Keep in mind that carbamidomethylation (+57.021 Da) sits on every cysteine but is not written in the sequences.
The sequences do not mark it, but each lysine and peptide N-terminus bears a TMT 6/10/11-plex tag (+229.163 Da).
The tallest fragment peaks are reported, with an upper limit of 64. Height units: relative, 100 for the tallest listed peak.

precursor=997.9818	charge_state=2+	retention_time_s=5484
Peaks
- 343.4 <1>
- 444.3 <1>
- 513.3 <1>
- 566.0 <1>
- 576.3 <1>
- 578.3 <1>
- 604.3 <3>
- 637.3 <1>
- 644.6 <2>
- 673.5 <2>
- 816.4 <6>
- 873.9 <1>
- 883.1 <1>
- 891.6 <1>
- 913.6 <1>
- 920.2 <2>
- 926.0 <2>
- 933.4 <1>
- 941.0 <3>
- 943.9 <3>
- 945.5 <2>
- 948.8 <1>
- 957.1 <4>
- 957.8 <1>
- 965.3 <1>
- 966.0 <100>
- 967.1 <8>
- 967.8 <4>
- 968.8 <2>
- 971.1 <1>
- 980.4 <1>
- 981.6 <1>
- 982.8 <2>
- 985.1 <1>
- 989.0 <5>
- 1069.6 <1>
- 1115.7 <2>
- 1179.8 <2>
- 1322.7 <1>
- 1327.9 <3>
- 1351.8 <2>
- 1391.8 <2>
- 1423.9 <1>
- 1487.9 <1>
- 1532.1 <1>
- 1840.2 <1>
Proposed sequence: TLCPDEMM(ox)VTNVSPR (45%) or TLCPDEM(ox)MVTNVSPR (45%)
These differ only in where the modification sits.
Source protein: dihydropyrimidine dehydrogenase (NADP(+)) (PAPYR_7651, A0ABQ8UI72)
Organism: Paratrimastix pyriformis
Explained peaks, assuming the first: 604.3: b3; 816.4: b5; 989.0: precursor-H2O^2; 1322.7: b9; 1391.8: y12

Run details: The sample was prepared from Paratrimastix pyriformis. Sample details: material: cells; tmt channels: differential centrifugation subcellular fractions (LOPIT). The digestion used trypsin. Data were collected with CID fragmentation on Orbitrap Fusion. MS2 resolution: low (0.5 m/z tolerance).